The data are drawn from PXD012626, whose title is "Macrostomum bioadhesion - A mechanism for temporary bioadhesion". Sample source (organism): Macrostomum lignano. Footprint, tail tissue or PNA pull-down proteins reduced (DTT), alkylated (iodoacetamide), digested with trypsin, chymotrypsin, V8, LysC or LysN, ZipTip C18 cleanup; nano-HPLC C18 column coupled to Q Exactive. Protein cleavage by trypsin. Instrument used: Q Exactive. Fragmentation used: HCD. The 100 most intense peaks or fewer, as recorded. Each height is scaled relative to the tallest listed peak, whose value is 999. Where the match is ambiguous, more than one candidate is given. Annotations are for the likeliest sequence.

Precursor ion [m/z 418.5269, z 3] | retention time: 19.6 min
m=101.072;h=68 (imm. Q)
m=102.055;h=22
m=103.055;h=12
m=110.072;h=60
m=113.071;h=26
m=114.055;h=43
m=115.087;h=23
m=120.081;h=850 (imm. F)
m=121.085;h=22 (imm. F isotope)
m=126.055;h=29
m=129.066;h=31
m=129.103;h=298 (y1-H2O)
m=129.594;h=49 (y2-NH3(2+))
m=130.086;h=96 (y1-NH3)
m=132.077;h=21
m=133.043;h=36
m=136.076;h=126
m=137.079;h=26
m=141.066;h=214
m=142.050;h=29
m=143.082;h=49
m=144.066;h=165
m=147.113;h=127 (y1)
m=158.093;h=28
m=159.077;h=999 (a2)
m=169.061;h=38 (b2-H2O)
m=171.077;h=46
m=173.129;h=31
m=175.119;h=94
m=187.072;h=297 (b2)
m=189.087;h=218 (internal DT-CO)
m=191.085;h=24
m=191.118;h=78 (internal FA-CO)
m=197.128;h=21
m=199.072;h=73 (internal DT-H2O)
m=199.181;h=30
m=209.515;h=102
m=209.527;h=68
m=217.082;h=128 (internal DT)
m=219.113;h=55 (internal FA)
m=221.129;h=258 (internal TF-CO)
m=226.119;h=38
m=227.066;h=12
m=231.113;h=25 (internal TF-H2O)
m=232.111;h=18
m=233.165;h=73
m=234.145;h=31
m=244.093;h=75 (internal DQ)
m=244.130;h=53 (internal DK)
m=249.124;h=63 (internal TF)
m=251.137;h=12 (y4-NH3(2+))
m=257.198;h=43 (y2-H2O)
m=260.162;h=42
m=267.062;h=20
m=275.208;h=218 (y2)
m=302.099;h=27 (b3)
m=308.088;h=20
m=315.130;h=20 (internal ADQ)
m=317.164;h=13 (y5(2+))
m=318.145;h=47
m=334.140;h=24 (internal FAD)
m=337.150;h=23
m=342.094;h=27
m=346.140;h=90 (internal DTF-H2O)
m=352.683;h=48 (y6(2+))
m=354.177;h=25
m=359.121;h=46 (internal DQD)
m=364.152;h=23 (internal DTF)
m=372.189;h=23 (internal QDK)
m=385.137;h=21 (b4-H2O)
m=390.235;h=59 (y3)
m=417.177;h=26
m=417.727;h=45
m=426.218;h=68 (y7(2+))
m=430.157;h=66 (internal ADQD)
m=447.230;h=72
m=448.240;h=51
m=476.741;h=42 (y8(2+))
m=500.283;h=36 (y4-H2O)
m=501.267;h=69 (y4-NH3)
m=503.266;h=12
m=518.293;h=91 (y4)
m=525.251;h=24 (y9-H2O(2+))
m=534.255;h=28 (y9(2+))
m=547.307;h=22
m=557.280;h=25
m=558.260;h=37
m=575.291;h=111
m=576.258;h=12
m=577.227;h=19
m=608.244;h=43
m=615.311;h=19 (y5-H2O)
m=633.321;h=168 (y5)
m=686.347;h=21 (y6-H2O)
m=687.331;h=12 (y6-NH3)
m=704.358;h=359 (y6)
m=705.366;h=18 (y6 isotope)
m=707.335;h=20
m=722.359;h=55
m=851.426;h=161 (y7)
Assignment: DADTFADQDKK, 99%
Formula: C52H80N14O22
Precursor error: +1.4 ppm
Intensity explained: 71%
Measured neutral mass: 1252.559 Da
Order taken from the database: D1-A2